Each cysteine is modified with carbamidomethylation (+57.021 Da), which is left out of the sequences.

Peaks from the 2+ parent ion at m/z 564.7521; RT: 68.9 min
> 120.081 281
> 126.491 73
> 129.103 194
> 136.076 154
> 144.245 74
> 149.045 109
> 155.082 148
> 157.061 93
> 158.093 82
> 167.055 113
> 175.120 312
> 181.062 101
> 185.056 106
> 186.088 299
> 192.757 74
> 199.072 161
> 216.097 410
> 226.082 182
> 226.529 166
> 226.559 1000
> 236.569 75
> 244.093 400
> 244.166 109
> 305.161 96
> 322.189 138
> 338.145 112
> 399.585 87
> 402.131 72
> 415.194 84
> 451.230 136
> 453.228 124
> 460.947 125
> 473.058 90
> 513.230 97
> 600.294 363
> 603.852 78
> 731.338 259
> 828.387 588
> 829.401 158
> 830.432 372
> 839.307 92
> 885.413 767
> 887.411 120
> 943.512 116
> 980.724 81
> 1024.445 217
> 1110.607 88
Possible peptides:
1. NEGPMFMFR, confident
Matched intensity: 45% | Cleavages seen: 7 of 8 | Residues the ladder does not order: N1-E2
Peaks accounted for:
175.120  y1
322.189  y2
453.228  y3
600.294  y4
731.338  y5
828.387  y6
885.413  y7
244.093  b2
158.093  y1-NH3
305.161  y2-NH3
226.082  b2-H2O
216.097  a2
155.082  int(GP)
120.081  Imm-F

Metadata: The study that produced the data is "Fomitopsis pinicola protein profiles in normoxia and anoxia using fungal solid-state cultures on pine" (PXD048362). In terms of species, the sample is from Fomitopsis pinicola. Protease used: trypsin. The experiment used Orbitrap Exploris 480 as its mass spectrometer.